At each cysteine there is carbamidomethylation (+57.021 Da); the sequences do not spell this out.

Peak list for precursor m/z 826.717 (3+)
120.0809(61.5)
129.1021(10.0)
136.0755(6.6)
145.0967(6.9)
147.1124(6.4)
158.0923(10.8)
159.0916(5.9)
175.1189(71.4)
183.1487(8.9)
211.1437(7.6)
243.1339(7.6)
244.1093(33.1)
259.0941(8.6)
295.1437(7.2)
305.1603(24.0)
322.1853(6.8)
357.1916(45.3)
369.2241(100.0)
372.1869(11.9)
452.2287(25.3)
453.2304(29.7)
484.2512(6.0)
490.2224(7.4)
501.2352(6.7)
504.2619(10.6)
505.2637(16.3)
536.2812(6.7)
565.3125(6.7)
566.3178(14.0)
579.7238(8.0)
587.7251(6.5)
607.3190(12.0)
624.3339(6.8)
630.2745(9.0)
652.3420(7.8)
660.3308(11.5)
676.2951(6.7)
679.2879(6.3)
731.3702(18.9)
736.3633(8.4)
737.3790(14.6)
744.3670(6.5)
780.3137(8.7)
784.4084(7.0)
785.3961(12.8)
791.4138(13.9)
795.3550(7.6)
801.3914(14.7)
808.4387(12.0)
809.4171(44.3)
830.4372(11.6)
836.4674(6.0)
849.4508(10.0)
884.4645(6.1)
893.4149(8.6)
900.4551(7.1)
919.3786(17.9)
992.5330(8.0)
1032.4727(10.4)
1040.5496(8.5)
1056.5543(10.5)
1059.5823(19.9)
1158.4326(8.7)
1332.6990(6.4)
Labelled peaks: 175.1189 is y(1) +R; 369.2241 is y(3) +PP; 484.2512 is y(4) +D; 744.3670 is y(6) +M[Oxidation]L; 801.3914 is y(7) +G; 900.4551 is y(8) +V; 1056.5543 is y(10) +GV; 158.0923 is y(1)-NH3; 836.4674 is y(8)-CH4SO; 120.0809 is imm. F; 136.0755 is imm. Y
Candidate peptides:
#1 FM[Oxidation]EYEMDLTFVGVVGM[Oxidation]LDPPR | tentative
#2 FMEYEM[Oxidation]DLTFVGVVGM[Oxidation]LDPPR | tentative
Protein match: Sarcoplasmic/endoplasmic reticulum calcium ATPase 1 (Atp2a1, Q8R429); Taxon: Mus musculus

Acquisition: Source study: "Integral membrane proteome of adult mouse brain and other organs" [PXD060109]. This sample is of Mus musculus origin. Recorded for this sample: genotype: wild type; material: skeletal muscle; extract: integral membrane fraction (carbonate-extracted); time: adult. The protein sample was treated with trypsin for digestion.